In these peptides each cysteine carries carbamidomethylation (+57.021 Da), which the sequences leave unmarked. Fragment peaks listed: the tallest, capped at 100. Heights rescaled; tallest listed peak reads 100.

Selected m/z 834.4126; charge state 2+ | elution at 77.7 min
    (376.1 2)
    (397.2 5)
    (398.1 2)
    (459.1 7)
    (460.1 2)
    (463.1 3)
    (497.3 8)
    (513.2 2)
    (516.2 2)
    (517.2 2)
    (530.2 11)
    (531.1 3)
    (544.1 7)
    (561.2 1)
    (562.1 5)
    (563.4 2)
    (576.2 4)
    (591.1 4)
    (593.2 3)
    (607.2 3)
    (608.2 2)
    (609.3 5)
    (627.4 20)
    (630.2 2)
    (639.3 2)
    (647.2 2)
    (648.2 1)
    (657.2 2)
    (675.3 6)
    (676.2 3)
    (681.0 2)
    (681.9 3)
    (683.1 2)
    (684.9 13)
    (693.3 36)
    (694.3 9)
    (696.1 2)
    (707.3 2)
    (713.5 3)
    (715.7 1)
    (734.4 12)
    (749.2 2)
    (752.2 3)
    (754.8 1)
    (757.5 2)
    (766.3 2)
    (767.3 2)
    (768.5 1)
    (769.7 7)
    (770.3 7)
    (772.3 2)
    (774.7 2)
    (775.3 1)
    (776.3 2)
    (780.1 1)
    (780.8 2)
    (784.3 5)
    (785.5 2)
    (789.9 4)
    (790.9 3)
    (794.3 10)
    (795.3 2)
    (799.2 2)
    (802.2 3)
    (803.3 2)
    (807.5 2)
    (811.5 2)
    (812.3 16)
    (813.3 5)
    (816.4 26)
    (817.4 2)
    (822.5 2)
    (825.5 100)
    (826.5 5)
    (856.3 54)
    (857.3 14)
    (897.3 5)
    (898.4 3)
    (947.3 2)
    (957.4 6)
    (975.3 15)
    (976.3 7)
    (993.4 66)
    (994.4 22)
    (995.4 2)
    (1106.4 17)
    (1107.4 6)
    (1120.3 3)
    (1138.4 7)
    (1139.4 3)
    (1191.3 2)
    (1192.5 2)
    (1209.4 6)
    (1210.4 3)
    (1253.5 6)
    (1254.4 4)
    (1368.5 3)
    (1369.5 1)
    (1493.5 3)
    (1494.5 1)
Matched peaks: y4 459.1 | y5 +A 530.2 | y6 +Y 693.3 | y7 +Y 856.3 | y8 +H 993.4 | y8^2 497.3 | y9 +L 1106.4 | y10 +F 1253.5 | y10^2 627.4 | y11 +D 1368.5 | y11^2 684.9 | y12^2 +V 734.4 | b5 562.1 | b7 +LH 812.3 | b8 +Y 975.3 | b9 +Y 1138.4 | b10 +A 1209.4 | b13 +GQV 1493.5 | b4-H2O 397.2 | b5-H2O 544.1 | b6-H2O 657.2 | b7-H2O 794.3 | b8-H2O 957.4 | b9-H2O 1120.3 | a7 784.3 | a8 947.3 | precursor-H2O^2 825.5 | y4 M+1 460.1 | y5 M+1 531.1 | y6 M+1 694.3 | b7-H2O M+1 795.3 | b7 M+1 813.3 | y7 M+1 857.3 | y8 M+1 994.4 | y9 M+1 1107.4 | b9 M+1 1139.4 | b10 M+1 1210.4 | y10 M+1 1254.4 | y11 M+1 1369.5 | b13 M+1 1494.5
First choice: EAVDFLHYYAGQVR
Conf.: 0.99
Next best: none in contention
Molecular formula: C77H110N20O22
Explained intensity: 74%
From protein: Bifunctional protein PutA (putA, P09546)
Location: 745-758
Order not shown by the fragments: E1-A2, G11-V13

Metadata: Taxonomy: Escherichia coli. Conditions of this sample: method: C18 nanoLC, Orbitrap Fusion Lumos, positive mode, DDA CID. Enzymatic digestion was performed using trypsin. The technique used to fragment the peptides was CID. MS2 resolution: low (0.5 m/z tolerance).